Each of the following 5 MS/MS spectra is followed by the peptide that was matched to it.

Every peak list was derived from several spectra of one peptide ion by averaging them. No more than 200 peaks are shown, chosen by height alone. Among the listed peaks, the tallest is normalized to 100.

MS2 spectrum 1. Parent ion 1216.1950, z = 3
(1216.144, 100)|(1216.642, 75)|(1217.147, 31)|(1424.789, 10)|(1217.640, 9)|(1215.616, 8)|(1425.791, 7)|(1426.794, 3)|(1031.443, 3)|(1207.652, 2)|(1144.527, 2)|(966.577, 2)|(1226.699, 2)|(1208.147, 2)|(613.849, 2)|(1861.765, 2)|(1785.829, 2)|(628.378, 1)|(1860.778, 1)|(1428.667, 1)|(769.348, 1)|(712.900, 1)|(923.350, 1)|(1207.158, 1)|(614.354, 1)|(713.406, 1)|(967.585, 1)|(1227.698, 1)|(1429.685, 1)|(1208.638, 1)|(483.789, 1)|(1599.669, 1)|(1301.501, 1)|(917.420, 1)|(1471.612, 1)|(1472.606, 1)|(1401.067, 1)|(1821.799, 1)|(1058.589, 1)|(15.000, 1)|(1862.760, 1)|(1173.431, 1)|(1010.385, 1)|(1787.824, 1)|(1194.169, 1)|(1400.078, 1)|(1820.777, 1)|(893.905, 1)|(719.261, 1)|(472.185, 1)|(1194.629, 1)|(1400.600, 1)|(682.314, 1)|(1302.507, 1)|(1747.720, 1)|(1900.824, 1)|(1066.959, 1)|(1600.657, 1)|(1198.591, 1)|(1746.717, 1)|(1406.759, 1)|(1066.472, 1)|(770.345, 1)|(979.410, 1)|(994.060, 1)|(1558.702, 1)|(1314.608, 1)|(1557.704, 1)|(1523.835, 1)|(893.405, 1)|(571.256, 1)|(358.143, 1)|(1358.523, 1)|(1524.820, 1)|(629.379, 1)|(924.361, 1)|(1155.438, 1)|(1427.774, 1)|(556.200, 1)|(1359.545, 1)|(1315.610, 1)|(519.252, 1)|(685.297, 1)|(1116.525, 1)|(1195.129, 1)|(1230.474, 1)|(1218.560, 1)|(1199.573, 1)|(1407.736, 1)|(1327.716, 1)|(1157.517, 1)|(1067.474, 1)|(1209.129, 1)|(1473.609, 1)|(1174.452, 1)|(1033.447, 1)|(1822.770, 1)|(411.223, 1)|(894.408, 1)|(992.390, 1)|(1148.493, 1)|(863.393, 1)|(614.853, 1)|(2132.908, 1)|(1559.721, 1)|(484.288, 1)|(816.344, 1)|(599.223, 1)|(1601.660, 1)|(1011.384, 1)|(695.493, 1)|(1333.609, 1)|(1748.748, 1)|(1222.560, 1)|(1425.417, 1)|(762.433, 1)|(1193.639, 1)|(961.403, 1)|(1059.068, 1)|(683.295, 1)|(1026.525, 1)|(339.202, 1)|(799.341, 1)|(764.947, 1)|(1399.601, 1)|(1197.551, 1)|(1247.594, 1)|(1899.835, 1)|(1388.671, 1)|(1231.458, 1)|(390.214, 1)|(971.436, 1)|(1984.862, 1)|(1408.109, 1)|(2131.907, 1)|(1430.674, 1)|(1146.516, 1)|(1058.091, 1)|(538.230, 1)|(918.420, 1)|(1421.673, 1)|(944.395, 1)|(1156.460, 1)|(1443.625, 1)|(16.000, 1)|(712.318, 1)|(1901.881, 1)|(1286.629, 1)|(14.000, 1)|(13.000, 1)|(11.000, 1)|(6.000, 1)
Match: HDTSDYGFSYGAGLQFN(deam)PMENVALDFSYEQSR, probability 0.99
Modifications: deamidation on N17
Calculated mass: 3645.5631 Da
From protein: Outer membrane protein X (ompX, P0A917)
Residues: 123-154
Matched peaks:
- internal-PME, 358.14
- y3, 390.21
- internal-PMEN, 472.19
- y4, 519.25
- b5, 556.20
- internal-PMENV, 571.26
- y5, 682.31
- b6, 719.26
- y6, 769.35
- y6 M+1, 770.35
- y15(2+), 893.41
- y15(2+) M+1, 893.91
- y15(2+) M+2, 894.41
- b8, 923.35
- b8 M+1, 924.36
- b9-18, 992.39
- b9, 1010.39
- b9 M+1, 1011.38
- y8, 1031.44
- y9, 1144.53
- b10-18, 1155.44
- b10-18 M+1, 1156.46
- b10, 1173.43
- b10 M+1, 1174.45
- y10-18, 1197.55
- b11, 1230.47
- b11 M+1, 1231.46
- b12, 1301.50
- b12 M+1, 1302.51
- y11, 1314.61
- y11 M+1, 1315.61
- b13, 1358.52
- b13 M+1, 1359.55
- y12, 1428.67
- y12 M+1, 1429.69
- y12 M+2, 1430.67
- a14, 1443.63
- b14, 1471.61
- b14 M+1, 1472.61
- b14 M+2, 1473.61
- y13, 1557.70
- y13 M+1, 1558.70
- y13 M+2, 1559.72
- b15, 1599.67
- b15 M+1, 1600.66
- b15 M+2, 1601.66
- b16, 1746.72
- b16 M+1, 1747.72
- b16 M+2, 1748.75
- y15, 1785.83
- b17, 1861.77
- b17 M+1, 1862.76
- y16, 1900.82

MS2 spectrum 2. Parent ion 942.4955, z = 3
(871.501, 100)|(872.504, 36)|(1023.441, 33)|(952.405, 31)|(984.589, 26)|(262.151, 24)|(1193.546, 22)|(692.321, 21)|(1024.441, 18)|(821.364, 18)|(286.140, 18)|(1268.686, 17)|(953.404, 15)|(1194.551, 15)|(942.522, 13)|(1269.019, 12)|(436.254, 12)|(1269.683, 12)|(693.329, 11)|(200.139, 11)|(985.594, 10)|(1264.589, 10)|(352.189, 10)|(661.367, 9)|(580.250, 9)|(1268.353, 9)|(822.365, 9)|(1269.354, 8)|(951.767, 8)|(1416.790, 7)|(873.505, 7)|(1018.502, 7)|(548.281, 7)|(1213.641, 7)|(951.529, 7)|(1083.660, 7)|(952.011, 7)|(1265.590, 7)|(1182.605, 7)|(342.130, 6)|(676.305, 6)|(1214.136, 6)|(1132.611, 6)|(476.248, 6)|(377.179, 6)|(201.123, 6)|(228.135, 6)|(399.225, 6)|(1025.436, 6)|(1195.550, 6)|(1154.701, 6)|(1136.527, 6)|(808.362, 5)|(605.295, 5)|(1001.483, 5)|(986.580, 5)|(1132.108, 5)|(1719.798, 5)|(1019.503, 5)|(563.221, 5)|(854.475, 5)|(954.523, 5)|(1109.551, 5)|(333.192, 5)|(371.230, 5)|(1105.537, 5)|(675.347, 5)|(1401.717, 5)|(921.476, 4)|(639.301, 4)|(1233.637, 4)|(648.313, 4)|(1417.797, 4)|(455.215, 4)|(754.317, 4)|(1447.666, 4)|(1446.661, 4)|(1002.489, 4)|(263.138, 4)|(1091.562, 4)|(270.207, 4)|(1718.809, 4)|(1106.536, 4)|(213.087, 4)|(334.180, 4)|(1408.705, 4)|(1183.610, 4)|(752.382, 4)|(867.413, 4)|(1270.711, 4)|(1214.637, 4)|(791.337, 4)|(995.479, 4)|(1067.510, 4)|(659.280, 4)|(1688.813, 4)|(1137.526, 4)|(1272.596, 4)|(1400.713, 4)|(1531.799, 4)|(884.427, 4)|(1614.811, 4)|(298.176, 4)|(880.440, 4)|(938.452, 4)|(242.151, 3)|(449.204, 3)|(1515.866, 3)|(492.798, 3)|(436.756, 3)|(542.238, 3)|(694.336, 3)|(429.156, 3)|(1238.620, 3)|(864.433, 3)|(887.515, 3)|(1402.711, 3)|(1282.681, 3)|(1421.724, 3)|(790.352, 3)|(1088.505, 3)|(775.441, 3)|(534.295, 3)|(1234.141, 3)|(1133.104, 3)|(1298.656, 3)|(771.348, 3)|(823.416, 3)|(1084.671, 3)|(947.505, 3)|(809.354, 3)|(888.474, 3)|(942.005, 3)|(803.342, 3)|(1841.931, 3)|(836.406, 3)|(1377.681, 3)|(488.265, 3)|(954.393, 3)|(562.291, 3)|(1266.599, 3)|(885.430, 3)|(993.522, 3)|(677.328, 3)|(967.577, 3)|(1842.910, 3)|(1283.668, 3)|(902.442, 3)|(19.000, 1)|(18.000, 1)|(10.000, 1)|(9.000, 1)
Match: GIDIYYEN(deam)VGGKVFDAVLPLLNTSAR, probability 0.90
Modifications: deamidation on N8
Calculated mass: 2824.4647 Da
From protein: NADPH-dependent curcumin reductase (curA, P76113)
Residues: 218-243
Matched peaks:
- b3, 286.14
- y3, 333.19
- a4, 371.23
- b4, 399.23
- y8(2+), 436.25
- y8(2+) M+1, 436.76
- y9(2+), 492.80
- a5, 534.30
- y5, 548.28
- b5, 562.29
- y6, 661.37
- b15(2+), 836.41
- y8-17, 854.48
- y8, 871.50
- y8 M+1, 872.50
- y8 M+2, 873.51
- b17(2+), 921.48
- b8-17, 952.41
- b8-17 M+1, 953.40
- b8-17 M+2, 954.39
- y9-17, 967.58
- y9, 984.59
- y9 M+1, 985.59
- y10, 1083.66
- y10 M+1, 1084.67
- y11, 1154.70
- b23-17(2+), 1238.62
- y23(2+), 1270.71
- y13, 1416.79
- y13 M+1, 1417.80
- y14, 1515.87
- b17, 1841.93
- b17 M+1, 1842.91

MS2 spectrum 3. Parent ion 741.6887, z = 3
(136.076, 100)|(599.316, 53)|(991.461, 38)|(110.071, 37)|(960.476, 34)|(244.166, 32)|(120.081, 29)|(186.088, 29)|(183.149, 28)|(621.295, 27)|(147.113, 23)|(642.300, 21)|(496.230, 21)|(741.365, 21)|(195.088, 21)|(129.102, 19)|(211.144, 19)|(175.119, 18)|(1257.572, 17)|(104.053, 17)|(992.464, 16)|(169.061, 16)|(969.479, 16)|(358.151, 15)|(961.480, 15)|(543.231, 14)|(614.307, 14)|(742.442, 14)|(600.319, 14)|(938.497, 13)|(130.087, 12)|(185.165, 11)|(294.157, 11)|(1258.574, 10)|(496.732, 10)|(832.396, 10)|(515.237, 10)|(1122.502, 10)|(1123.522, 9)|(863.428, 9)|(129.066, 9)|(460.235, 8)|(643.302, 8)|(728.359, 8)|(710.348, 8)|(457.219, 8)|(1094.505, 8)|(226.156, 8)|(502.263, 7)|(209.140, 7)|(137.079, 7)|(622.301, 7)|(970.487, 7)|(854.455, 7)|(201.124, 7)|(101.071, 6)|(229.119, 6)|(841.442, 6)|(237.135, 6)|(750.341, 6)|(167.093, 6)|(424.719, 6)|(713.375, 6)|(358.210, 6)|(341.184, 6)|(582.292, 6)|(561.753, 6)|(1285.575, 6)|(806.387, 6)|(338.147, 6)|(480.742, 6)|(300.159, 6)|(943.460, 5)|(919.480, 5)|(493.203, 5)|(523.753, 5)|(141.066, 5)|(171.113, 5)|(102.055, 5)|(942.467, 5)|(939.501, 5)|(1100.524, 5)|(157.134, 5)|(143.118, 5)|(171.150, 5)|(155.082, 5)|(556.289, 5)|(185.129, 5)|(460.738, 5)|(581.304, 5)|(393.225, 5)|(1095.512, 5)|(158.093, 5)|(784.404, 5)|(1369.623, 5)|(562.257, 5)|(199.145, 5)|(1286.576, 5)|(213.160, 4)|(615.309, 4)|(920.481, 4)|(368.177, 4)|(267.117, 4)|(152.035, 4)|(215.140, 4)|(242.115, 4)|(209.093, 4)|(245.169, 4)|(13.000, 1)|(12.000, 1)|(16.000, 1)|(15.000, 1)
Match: GQYGHVVIDMYPLEPGSNPK with a sodium ion in place of a proton (+21.982 Da); the site is not settled, probability 0.99
From protein: Elongation factor G (fusA, P0A6M8)
Residues: 513-532
Matched peaks:
- imm Q, 101.07
- imm E, 102.06
- imm M, 104.05
- imm H, 110.07
- y1-18, 129.10
- y1-17, 130.09
- imm Y, 136.08
- imm Y M+1, 137.08
- y1, 147.11
- internal-PG, 155.08
- a2, 158.09
- internal-GH-28, 167.09
- b2-17, 169.06
- internal-VV-28, 171.15
- internal-PL-28, 183.15
- internal-VI-28, 185.17
- b2, 186.09
- internal-GH, 195.09
- internal-VV, 199.15
- internal-HV-28, 209.14
- internal-PL, 211.14
- internal-VI, 213.16
- y2-18, 226.16
- internal-HV, 237.14
- internal-PGS, 242.12
- y2, 244.17
- y2 M+1, 245.17
- internal-GHV, 294.16
- y6(2+), 300.16
- y3-17, 341.18
- internal-YGH, 358.15
- y3, 358.21
- internal-GHVV, 393.23
- internal-YGHV, 457.22
- b9(2+), 496.23
- b9(2+) M+1, 496.73
- y5, 502.26
- a5, 515.24
- b5, 543.23
- b10(2+), 561.75
- b10(2+) M+1, 562.26
- y6-18, 581.30
- y6-17, 582.29
- y6, 599.32
- y6 M+1, 600.32
- a6, 614.31
- a6 M+1, 615.31
- b6, 642.30
- b6 M+1, 643.30
- y7-18, 710.35
- y7, 728.36
- y8, 841.44
- b8, 854.46
- y9, 938.50
- y9 M+1, 939.50
- b9, 991.46
- b9 M+1, 992.46
- a10, 1094.51
- a10 M+1, 1095.51
- b10, 1122.50
- b10 M+1, 1123.52
- a11, 1257.57
- a11 M+1, 1258.57
- b11, 1285.58
- b11 M+1, 1286.58

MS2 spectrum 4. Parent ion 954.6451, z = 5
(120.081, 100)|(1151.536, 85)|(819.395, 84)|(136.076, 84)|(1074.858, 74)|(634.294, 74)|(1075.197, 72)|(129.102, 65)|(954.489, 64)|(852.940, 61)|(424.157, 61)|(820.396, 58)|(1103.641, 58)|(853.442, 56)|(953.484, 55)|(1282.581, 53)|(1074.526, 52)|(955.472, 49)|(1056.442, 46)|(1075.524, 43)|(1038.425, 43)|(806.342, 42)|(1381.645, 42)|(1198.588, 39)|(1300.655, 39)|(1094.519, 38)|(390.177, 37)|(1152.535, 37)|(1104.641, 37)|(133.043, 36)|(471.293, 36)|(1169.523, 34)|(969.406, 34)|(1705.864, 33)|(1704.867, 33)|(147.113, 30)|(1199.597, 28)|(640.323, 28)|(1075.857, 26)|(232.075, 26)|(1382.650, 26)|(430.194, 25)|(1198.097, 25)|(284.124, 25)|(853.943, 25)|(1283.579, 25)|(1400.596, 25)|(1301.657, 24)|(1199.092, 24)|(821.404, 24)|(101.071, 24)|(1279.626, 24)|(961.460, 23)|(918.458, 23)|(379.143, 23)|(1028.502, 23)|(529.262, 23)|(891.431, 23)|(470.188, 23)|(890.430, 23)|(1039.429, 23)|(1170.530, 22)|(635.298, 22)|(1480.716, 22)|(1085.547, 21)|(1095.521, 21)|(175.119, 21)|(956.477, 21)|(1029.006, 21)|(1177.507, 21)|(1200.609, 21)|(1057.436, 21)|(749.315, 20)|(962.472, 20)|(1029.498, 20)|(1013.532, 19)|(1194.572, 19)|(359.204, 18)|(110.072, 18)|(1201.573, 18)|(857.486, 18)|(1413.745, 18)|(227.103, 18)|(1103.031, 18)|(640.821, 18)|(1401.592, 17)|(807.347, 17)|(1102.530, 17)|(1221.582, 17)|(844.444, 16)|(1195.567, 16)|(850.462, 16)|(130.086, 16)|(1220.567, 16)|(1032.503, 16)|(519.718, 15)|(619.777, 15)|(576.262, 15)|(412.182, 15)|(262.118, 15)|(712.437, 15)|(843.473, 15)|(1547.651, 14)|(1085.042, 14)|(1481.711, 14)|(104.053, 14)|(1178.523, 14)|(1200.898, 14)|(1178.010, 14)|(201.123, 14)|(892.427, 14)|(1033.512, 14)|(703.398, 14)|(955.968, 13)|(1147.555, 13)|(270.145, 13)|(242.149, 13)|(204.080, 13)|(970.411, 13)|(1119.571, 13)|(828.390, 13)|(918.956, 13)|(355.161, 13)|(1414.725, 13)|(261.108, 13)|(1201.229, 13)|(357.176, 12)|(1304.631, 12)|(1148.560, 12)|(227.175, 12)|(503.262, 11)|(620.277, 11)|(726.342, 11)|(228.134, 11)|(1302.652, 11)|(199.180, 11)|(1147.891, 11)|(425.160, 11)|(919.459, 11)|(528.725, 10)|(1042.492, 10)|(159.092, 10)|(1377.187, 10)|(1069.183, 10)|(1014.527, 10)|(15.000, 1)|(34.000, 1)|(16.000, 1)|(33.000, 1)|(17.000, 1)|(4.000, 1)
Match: HGDNPLN(deam)GYSIC(cam)AFPDAADKQ(deam)TPEIGYMPGHLTWYFGEELKK, probability 0.99
Modifications: deamidation on N7, carbamidomethylation on C12 and deamidation on Q21
Calculated mass: 4768.1890 Da
From protein: Protein/nucleic acid deglycase 1 (hchA, P31658)
Residues: 196-237
Matched peaks:
- imm M, 104.05
- imm H, 110.07
- imm F, 120.08
- y1-18, 129.10
- y1-17, 130.09
- imm C(cam), 133.04
- imm Y, 136.08
- y1, 147.11
- imm W, 159.09
- internal-SI, 201.12
- internal-C(cam)A-28, 204.08
- internal-PE, 227.10
- internal-C(cam)A, 232.08
- b5(2+), 261.11
- internal-PDA, 284.12
- internal-PDAA, 355.16
- internal-C(cam)AF, 379.14
- b4, 424.16
- b4 M+1, 425.16
- internal-PDAAD, 470.19
- b10-18(2+), 519.72
- b10(2+), 528.73
- b11-18(2+), 576.26
- b6, 634.29
- b6 M+1, 635.30
- y6, 703.40
- b7, 749.32
- b8, 806.34
- b8 M+1, 807.35
- y7, 850.46
- y14(2+), 852.94
- y14(2+) M+1, 853.44
- y14(2+) M+2, 853.94
- y15(2+), 918.46
- y15(2+) M+1, 918.96
- y15(2+) M+2, 919.46
- b9, 969.41
- b9 M+1, 970.41
- y8, 1013.53
- y8 M+1, 1014.53
- y17(2+), 1028.50
- y17(2+) M+1, 1029.01
- y17(2+) M+2, 1029.50
- b10-18, 1038.43
- b10-18 M+1, 1039.43
- y27(3+), 1042.49
- b10, 1056.44
- b10 M+1, 1057.44
- y18(2+), 1085.04
- y18(2+) M+1, 1085.55
- y30(3+), 1147.56
- y30(3+) M+1, 1147.89
- b11, 1169.52
- b11 M+1, 1170.53
- y20(2+), 1198.10
- y20(2+) M+1, 1198.59
- y20(2+) M+2, 1199.09
- y20(2+) M+3, 1199.60
- y31(3+), 1200.90
- y31(3+) M+1, 1201.23
- y31(3+) M+2, 1201.57
- y10, 1300.66
- y10 M+1, 1301.66
- y10 M+2, 1302.65
- y22-17(2+), 1304.63
- y23(2+), 1377.19
- b13, 1400.60
- b13 M+1, 1401.59
- y11, 1413.75
- y11 M+1, 1414.73
- b14, 1547.65
- y14, 1704.87
- y14 M+1, 1705.86

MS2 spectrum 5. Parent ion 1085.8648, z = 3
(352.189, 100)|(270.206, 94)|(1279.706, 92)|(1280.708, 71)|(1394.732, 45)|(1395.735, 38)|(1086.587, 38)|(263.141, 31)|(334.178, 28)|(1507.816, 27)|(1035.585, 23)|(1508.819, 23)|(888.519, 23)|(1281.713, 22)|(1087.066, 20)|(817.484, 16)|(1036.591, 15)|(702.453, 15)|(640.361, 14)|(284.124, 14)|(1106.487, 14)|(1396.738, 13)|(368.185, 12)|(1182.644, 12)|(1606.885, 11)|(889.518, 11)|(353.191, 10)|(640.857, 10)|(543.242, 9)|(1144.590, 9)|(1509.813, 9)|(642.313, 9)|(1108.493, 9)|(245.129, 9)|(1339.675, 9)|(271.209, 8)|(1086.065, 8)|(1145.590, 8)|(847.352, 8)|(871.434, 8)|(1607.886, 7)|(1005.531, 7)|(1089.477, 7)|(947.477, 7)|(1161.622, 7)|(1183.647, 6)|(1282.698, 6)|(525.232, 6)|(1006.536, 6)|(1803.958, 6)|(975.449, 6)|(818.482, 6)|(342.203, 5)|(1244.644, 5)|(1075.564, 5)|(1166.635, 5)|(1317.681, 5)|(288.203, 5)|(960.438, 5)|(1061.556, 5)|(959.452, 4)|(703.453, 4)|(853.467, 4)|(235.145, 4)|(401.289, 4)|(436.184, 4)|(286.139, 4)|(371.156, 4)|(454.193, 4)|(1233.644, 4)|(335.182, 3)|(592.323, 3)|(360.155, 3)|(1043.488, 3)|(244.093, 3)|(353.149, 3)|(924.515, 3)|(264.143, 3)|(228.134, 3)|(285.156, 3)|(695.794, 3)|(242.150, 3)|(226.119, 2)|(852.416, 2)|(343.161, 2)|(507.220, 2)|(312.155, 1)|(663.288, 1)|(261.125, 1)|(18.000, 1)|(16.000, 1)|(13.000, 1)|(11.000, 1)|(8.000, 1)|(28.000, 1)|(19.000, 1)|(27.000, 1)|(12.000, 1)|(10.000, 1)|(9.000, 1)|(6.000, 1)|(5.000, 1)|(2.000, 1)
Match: GIN(deam)ESDMVLM(ox)PDASTAVIDPFFADSTLIIR, probability 0.90
Modifications: deamidation on N3 and oxidation on M10
Calculated mass: 3254.5727 Da
From protein: Glutamine synthetase (glnA, P0A9C5)
Residues: 60-89
Matched peaks:
- internal-PDA, 284.12
- b3, 286.14
- y2, 288.20
- internal-DPF, 360.16
- internal-PDAS, 371.16
- y3, 401.29
- internal-DPFF, 507.22
- internal-PDASTA, 543.24
- y11(2+), 640.36
- y11(2+) M+1, 640.86
- y6, 702.45
- y6 M+1, 703.45
- y7, 817.48
- y7 M+1, 818.48
- b8, 847.35
- y8, 888.52
- y8 M+1, 889.52
- b9, 960.44
- y9, 1035.59
- y9 M+1, 1036.59
- b10-64, 1043.49
- y10, 1182.64
- y10 M+1, 1183.65
- y11, 1279.71
- y11 M+1, 1280.71
- y11 M+2, 1281.71
- y11 M+3, 1282.70
- y12, 1394.73
- y12 M+1, 1395.74
- y12 M+2, 1396.74
- y13, 1507.82
- y13 M+1, 1508.82
- y13 M+2, 1509.81
- y14, 1606.89
- y14 M+1, 1607.89

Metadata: Sample source (organism): Escherichia coli. Which fragmentation method? HCD.